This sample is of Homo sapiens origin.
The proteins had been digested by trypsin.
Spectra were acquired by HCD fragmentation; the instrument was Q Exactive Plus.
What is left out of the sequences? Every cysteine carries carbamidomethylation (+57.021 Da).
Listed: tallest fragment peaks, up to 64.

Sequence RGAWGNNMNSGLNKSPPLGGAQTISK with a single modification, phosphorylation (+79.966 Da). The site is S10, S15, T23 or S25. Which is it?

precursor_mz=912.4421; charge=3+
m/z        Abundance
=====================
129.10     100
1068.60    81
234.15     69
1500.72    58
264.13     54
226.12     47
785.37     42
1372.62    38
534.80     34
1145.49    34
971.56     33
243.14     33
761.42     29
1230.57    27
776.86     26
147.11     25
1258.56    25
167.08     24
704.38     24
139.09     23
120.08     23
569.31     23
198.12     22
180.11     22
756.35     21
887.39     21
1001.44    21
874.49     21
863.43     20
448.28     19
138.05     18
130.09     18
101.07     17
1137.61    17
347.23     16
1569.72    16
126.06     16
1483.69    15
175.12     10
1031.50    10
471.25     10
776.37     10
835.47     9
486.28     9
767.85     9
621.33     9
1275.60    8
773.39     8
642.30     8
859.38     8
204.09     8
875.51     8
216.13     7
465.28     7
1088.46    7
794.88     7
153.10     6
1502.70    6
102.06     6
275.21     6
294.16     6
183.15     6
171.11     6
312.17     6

Assigned site S15: RGAWGNNMNSGLNKS[Phospho]PPLGGAQTISK. Judged by b11 at 1145.49, b13 at 1372.62 and b14 at 1500.72, the fit is to S15 and not to S10. The modification must be on S15, not on T23, to fit y11 2+ at 534.80, y10 at 971.56 and y11 at 1068.60. When tested against y2 at 234.15, y11 2+ at 534.80 and y11 at 1068.60, the placement at S15 holds and the placement at S25 does not.

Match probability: 99%
Fragment ions:
immonium Q: 101.07
y1-H2O: 129.10
y1-NH3: 130.09
y1: 147.11
internal GL: 171.11
y2-H2O: 216.13
y2: 234.15
internal NK: 243.14
y3: 347.23
y4: 448.28
b4: 471.25
y10 2+: 486.28
y11 2+: 534.80
y12-H3PO4 2+: 569.31
b6: 642.30
b7: 756.35
y8: 761.42
b15-H3PO4 2+: 785.37
y9: 874.49
b8: 887.39
y10: 971.56
b9: 1001.44
b21-H3PO4 2+: 1031.50
y11: 1068.60
b10: 1088.46
y12-H3PO4: 1137.61
b11: 1145.49
b12: 1258.56
b13: 1372.62
b14-NH3: 1483.69
b14: 1500.72
b15-H3PO4: 1569.72